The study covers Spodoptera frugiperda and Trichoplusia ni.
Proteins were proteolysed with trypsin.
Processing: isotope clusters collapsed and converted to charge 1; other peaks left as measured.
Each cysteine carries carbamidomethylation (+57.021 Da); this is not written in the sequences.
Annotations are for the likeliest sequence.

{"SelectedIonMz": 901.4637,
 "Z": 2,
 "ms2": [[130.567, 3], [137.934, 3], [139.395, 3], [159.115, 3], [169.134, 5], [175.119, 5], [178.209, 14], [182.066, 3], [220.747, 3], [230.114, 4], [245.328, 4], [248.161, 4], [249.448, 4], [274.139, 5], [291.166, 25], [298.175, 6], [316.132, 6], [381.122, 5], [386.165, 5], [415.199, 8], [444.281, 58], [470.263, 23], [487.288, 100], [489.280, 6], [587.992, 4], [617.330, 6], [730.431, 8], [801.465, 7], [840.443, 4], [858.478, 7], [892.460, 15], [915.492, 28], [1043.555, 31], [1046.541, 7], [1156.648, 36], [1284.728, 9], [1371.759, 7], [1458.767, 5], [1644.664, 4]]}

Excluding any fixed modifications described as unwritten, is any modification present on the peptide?
No reportable modification.

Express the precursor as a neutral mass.
1800.913 Da, obtained as 2 × (m/z − 1.00728).

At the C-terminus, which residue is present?
R, arginine.

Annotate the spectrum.
175.119 [y1] | 489.280 [y4] | 617.330 [y5] | 730.431 [y6] | 801.465 [y7] | 915.492 [y8] | 1043.555 [y9] | 1156.648 [y10] | 1371.759 [y12] | 1458.767 [y13] | 230.114 [b2] | 892.460 [precursor-H2O 2+]

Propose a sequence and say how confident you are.
QTNSSQLQNALQSNLR - secure

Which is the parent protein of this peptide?
Phosphatidate cytidylyltransferase, mitochondrial (LOC113492756, A0A7E5VD54, Trichoplusia ni), residues 150 to 165.